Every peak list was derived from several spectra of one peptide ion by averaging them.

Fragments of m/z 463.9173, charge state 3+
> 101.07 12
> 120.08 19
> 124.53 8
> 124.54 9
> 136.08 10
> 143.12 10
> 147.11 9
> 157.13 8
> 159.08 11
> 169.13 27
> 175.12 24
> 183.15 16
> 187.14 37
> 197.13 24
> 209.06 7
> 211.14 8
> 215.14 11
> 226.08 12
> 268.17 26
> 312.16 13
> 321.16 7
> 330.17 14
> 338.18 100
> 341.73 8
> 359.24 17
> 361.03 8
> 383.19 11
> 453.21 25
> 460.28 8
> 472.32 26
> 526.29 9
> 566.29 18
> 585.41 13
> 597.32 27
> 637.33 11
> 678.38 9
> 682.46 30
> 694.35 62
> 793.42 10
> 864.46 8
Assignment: TLDPVAVGALDYR (confidence 0.99)
PTMs: none; Chemical formula: C62H100N16O20; Theoretical neutral mass: 1388.7300 Da; Intensity explained: 63%; Bond coverage: 10 of 12; Protein: Hydroxyethylthiazole kinase (thiM, P76423); Location: 97-109; Residues whose order the peaks leave open: T1-L2, P4-V5
Matched peaks: 136.08 (immonium Y) | 175.12 (y1) | 187.14 (a2) | 197.13 (b2-H2O) | 215.14 (b2) | 268.17 (int. PVA) | 312.16 (b3-H2O) | 321.16 (y2-NH3) | 330.17 (b3) | 338.18 (y2) | 383.19 (int. DPVA) | 453.21 (y3) | 526.29 (b5) | 566.29 (y4) | 597.32 (b6) | 637.33 (y5) | 678.38 (b7-H2O) | 694.35 (y6) | 793.42 (y7) | 864.46 (y8)

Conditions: Organism(s): Escherichia coli. Fragmentation by HCD.